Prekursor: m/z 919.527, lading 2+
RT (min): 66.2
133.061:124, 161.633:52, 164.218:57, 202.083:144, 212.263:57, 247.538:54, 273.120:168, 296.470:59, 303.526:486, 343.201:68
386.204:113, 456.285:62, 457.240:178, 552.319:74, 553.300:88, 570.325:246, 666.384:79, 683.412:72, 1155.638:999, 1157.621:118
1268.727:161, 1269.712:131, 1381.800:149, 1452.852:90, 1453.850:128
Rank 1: NSAIALLPAAILAESEVR (confidence 90%)
Elemental formula: C81H140N22O26
Monoisotopic mass: 1837.0309 Da
Backbone bonds with an ion: 6 of 17
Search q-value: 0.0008
Protein match: UDP-N-acetylglucosamine 1-carboxyvinyltransferase (murA, A0ABT6TPT7)
Location: 23-40
Stretches of unproven order: N1-S2, P8-R18
Explained peaks: y11 at 1155.638; y12 at 1268.727; y13 at 1381.800; y14 at 1452.852; b2 at 202.083; b3 at 273.120; b4 at 386.204; b5 at 457.240; b6 at 570.325; b7 at 683.412; b6-18 at 552.319; b6-17 at 553.300; b7-17 at 666.384; internal-SAIA at 343.201; y14 M+1 at 1453.850

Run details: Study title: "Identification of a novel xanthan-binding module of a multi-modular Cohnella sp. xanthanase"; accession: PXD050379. The sample comes from Cohnella sp. The sample: strain: 56 VKM B-36720; genome: JAZDQE000000000; material: culture supernatant (secretome); extract: in-gel tryptic digest. Cleavage enzyme: trypsin. MS2 spectra: HCD, acquired on Q Exactive HF.